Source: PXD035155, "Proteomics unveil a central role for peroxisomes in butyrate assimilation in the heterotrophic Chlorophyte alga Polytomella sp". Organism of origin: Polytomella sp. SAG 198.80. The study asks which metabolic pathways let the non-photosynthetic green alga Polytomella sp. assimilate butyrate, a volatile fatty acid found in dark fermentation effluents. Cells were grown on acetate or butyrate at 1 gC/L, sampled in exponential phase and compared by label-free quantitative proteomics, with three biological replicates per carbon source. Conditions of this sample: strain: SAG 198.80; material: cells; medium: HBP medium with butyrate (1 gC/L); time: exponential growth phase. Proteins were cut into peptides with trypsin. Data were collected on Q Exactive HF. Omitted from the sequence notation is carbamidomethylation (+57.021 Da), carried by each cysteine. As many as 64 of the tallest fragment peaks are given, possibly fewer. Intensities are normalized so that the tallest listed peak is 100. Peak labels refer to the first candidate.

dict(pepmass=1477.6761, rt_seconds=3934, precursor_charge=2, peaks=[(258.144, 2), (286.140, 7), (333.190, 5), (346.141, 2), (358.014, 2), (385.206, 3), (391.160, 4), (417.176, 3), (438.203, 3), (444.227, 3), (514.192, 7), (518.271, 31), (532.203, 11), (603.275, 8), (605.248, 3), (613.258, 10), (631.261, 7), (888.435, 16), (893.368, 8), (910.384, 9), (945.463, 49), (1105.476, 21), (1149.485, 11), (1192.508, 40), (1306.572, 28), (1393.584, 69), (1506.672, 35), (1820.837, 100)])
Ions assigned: y2+ +WK at 333.19 | y4+ +GQ at 518.27 | y7+ +PCI at 888.44 | y8+ +G at 945.46 | y9+ +C at 1105.48 | y10+ +S at 1192.51 | y11+ +N at 1306.57 | y12+ +S at 1393.58 | y13+ +L at 1506.67 | y17+ at 1820.84 | b3+ +DGI at 286.14 | b4+ +M at 417.18 | b5+ +D at 532.20 | b6+ +V at 631.26 | b8+ +FD at 893.37 | y3-NH3+ at 444.23 | b5-H2O+ at 514.19 | b6-H2O+ at 613.26 | a3+ at 258.14 | a6+ at 603.28 | int(MDV) at 346.14 | int(FDQ) at 391.16
Putative IDs:
1. DGIMDVFDQIGGTVLSNSCGPCIGQWK (0.99)
Modifications: only the fixed ones; Calculated mass: 2953.3409 Da; Explained intensity: 94%; Observed mass: 2953.338 Da; Order taken from the database: D1-I3, F7-D8, Q9-I10, G11-V14, P21-I23, G24-Q25, W26-K27